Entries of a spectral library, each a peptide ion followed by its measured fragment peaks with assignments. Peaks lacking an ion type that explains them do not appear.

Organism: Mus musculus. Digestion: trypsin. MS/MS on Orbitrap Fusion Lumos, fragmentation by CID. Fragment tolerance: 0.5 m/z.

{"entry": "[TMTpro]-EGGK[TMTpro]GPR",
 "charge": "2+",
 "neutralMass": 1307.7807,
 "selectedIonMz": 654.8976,
 "masses": [434.3, 438.3, 646.2, 875.5, 980.7, 1134.7],
 "heights": [15, 28, 100, 19, 4, 4],
 "ann": ["b1", "y6^2", "p-18^2", "y6", "b4", "b6"]}
How sure: very likely

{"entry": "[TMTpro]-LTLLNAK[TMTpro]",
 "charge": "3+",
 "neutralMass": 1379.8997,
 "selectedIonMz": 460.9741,
 "masses": [318.8, 373.3, 418.4, 430.4, 433.4, 451.4, 452.4, 455.2, 522.4, 523.3, 619.4, 632.4, 633.3, 636.3, 745.5, 746.6],
 "heights": [40, 98, 11, 36, 31, 100, 27, 26, 34, 5, 18, 61, 16, 16, 29, 12],
 "ann": ["y3^2", "b4^2", "b1", "b5^2", "y1-18", "y1", "y1 iso1", "p-18^3", "y2", "y2 iso1", "y3-17", "b3", "b3 iso1", "y3", "b4", "b4 iso1"]}
How sure: very likely

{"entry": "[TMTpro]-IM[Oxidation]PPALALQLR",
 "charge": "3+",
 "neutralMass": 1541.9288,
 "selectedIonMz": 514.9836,
 "masses": [415.8, 418.3, 472.3, 489.9, 529.4, 565.3, 566.2, 600.2],
 "heights": [49, 17, 34, 100, 15, 55, 16, 21],
 "ann": ["b5^2", "b1", "b6^2", "y9^2", "y4", "b2", "b2 iso1", "y5"]}
How sure: near certain